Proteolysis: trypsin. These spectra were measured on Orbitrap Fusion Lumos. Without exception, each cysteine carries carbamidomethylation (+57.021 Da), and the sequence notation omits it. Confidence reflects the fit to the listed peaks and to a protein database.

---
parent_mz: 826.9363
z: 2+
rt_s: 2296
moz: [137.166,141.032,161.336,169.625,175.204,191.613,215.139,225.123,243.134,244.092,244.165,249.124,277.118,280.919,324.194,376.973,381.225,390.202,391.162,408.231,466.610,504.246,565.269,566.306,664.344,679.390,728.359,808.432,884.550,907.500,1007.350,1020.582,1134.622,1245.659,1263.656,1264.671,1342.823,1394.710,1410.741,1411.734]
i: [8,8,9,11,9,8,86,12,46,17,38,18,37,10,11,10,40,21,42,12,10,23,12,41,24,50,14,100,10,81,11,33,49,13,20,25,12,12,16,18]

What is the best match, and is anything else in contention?
ELFENLVELGQHPK
Certainty: secure

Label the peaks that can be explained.
215.139,a2
225.123,b2-H2O
243.134,b2
244.092,internal EN
244.165,y2
249.124,internal FE-CO
277.118,internal FE
381.225,y3
390.202,b3
391.162,internal FEN
504.246,internal LFEN
566.306,y5
679.390,y6
728.359,b6-H2O
808.432,y7
907.500,y8
1020.582,y9
1134.622,y10
1245.659,y11-H2O
1410.741,y12
1411.734,y12 13C

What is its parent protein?
Amidophosphoribosyltransferase (Fjoh_1130, A5FKV7), residues 162 to 175.

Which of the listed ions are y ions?
y2, y3, y5, y6, y7, y8, y9, y10 and y12.

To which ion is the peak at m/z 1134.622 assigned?
m/z 1134.622 is y10: the last 10 residues (NLVELGQHPK), charge 1+.

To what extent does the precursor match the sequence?
Expected m/z 826.9358; deviation +0.7 ppm.